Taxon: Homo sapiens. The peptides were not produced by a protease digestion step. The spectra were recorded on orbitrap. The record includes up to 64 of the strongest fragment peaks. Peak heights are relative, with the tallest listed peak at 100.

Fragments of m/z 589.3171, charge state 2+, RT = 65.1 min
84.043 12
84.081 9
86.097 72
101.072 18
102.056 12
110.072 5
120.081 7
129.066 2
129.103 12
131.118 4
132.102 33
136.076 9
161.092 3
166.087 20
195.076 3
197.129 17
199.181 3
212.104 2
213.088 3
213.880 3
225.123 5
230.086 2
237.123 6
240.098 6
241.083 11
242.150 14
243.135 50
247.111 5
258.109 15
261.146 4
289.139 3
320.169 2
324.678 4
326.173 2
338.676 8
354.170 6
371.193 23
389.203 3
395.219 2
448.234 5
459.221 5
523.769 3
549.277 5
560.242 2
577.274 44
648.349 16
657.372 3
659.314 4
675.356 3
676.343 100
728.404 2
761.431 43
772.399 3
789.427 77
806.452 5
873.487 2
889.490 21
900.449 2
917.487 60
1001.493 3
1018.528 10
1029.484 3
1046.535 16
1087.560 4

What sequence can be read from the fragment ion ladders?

With a charge of 2+, the precursor at m/z 589.3171 amounts to 1176.620 Da as a neutral molecule.

y series read C-terminus first; origin at water plus a proton (19.018):
y1 132.102: +113.084 = L/I
y2 261.146: +129.044 = E
y3 389.203: +128.057 = Q
Last y -> MH+ (whole peptide): 788.42 = an unresolved gap

b series read N-terminus first; origin at a proton (1.007):
b2 320.169: +319.162 = perhaps R + Y (order unknown)
b3 448.234: +128.065 = Q
b4 577.274: +129.040 = E
b5 676.343: +99.069 = V
b6 789.427: +113.084 = L/I
b7 917.487: +128.060 = Q
b8 1046.535: +129.048 = E
Between the last b ion and the whole peptide (MH+ - H2O): 113.08 = L/I

From these steps alone: <gap 319.162>QEVLQEL. I and L are not distinguished.

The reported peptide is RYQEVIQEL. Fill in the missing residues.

319.162: RY, 319.164 by calculation
The whole peptide comes to 1176.614 Da, against 1176.620 measured.

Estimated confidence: 99%
Ion assignments: 86.097 [immonium L/I], 101.072 [immonium Q], 102.056 [immonium E], 132.102 [y1], 136.076 [immonium Y], 240.098 [int(QE-H2O)], 242.150 [int(IQ)], 243.135 [y2-H2O], 258.109 [int(QE)], 261.146 [y2], 289.139 [b4(2+)], 320.169 [b2], 338.676 [b5(2+)], 371.193 [y3-H2O], 389.203 [y3], 395.219 [b6(2+)], 448.234 [b3], 523.769 [b8(2+)], 549.277 [a4], 577.274 [b4], 648.349 [a5], 659.314 [b5-NH3], 676.343 [b5], 761.431 [a6], 772.399 [b6-NH3], 789.427 [b6], 889.490 [a7], 917.487 [b7], 1018.528 [a8], 1046.535 [b8]